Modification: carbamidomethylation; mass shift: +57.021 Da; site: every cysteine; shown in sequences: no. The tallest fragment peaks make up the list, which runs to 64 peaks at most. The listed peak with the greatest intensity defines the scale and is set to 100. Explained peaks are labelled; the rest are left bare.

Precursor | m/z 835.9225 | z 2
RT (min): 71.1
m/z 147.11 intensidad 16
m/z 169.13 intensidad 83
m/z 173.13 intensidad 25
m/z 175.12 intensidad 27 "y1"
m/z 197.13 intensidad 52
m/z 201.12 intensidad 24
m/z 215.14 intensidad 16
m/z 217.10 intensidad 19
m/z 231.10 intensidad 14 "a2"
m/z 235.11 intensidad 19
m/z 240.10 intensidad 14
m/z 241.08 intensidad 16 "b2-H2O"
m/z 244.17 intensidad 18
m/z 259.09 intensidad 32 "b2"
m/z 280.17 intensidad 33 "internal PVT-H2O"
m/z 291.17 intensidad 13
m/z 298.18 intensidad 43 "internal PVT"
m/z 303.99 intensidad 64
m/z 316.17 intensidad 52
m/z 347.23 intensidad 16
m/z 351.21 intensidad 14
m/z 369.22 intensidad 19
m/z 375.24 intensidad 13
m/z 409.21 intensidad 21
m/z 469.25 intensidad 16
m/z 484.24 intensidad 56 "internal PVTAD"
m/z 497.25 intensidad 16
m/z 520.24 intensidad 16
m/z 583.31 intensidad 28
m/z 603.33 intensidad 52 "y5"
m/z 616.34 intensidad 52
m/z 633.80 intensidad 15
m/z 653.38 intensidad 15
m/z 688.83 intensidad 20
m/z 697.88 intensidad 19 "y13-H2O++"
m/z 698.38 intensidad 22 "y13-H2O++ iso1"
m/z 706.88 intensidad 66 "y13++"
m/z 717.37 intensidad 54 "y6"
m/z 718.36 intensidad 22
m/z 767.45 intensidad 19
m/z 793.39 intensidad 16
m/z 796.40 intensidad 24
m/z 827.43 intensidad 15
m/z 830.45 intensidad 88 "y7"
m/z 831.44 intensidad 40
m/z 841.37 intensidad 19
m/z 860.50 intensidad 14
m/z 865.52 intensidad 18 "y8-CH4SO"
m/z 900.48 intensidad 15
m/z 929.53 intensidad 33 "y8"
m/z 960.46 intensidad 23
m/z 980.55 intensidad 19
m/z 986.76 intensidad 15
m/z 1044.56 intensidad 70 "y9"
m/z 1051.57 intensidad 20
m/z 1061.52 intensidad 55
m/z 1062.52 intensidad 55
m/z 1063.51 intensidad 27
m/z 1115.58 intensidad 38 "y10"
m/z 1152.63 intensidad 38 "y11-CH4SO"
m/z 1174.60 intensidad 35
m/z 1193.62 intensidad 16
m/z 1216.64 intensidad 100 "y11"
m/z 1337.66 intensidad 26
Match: EEPVTADVINPM[Oxidation]ALR
Estimated confidence: 55%
Alternative assignments: EEPVTADVINP[Oxidation]MALR [15%]; something else [30%]
Localization is not certain.
Precursor neutral mass: 1669.830 Da

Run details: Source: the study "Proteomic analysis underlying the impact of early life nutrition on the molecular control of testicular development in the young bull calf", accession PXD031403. The sample originates from Bos taurus. Sample conditions: material: testes parenchyma. The protease here was trypsin. Run on Q Exactive, fragmented with HCD.